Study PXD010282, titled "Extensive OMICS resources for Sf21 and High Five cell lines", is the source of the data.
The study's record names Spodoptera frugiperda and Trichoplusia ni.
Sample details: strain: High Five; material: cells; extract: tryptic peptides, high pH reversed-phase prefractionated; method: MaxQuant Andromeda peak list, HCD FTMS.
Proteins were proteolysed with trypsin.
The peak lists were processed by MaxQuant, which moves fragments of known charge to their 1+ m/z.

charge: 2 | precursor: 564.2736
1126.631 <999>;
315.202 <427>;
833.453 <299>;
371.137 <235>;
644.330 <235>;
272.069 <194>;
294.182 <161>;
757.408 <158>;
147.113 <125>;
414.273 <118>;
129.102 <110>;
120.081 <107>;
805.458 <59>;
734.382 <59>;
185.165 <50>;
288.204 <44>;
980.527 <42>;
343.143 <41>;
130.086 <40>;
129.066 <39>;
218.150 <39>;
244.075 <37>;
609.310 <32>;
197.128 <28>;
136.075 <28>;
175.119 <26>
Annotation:
y3: 315.202
b3: 371.137
y6: 644.330
b2: 272.069
y7: 757.408
y1: 147.113
y4: 414.273
y1-H2O: 129.102
a3: 343.143
y1-NH3: 130.086
y2: 218.150
a2: 244.075
internal-VP: 197.128
Sequences that fit:
#1 [Gln->pyro-Glu]-QC[Carbamidomethyl]VIDDVPAK (high, 99%)
Modifications: cyclisation to pyroglutamate on the N-terminus and carbamidomethylation on C2
Error: -0.2 ppm
Matched intensity: 48%
Bonds covered: 7 of 9
Residues the ladder does not order: Q1-C2